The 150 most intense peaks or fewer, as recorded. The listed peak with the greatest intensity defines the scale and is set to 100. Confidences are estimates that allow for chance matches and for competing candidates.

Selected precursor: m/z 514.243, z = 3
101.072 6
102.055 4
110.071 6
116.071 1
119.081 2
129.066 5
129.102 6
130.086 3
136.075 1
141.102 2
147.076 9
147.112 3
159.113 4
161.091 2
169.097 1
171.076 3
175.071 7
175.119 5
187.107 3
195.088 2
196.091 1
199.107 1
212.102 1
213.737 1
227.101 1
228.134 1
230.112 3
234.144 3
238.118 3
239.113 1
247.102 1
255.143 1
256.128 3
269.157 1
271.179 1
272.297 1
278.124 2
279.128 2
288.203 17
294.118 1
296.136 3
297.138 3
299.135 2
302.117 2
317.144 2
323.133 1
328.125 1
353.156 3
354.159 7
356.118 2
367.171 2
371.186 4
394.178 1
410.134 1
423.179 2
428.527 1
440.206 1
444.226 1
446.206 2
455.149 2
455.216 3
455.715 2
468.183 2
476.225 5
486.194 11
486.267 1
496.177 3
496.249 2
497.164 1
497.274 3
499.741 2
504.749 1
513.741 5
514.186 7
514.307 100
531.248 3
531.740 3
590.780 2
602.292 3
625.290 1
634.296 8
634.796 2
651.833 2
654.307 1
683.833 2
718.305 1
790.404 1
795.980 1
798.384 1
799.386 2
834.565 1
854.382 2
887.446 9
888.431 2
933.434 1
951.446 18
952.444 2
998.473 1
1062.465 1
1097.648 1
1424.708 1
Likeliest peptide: SSVSTQPSM[+15.9949]KEESK
Posterior probability: 99%
Runners-up: none close
Mods: oxidation on M9 | Elemental formula: C61H105N17O27S | Monoisotopic mass: 1539.7087 Da | Backbone bonds with an ion: 7 of 13 | Observed mass: 1539.707 Da | Order not fixed by the main ion series: T5-Q6, S8-E12
Labelled peaks:
m/z 101.072: immonium Q
m/z 102.055: immonium E
m/z 129.102: y1-H2O
m/z 130.086: y1-NH3
m/z 147.076: a2
m/z 147.112: y1
m/z 175.071: b2
m/z 234.144: y2
m/z 256.128: b3-H2O
m/z 299.135: int(STQ-H2O)
m/z 317.144: int(STQ)
m/z 444.226: y8-CH4SO^2
m/z 476.225: y8^2
m/z 531.248: y9-H2O^2
m/z 531.740: y9-NH3^2
m/z 590.780: y10^2
m/z 602.292: y11-CH4SO^2
m/z 625.290: y11-H2O^2
m/z 634.296: y11^2
m/z 634.796: y11^2 13C
m/z 651.833: y12-CH4SO^2
m/z 683.833: y12^2
m/z 718.305: int(PSM[+15.9949]KEE)
m/z 854.382: y7
m/z 887.446: y8-CH4SO
m/z 933.434: y8-H2O
m/z 951.446: y8
m/z 952.444: y8 13C
m/z 1062.465: y9-NH3

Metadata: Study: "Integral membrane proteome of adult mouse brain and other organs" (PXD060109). Taxon: Mus musculus. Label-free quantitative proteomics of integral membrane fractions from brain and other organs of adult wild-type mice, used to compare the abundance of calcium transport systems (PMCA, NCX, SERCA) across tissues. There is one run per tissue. The digestion used trypsin.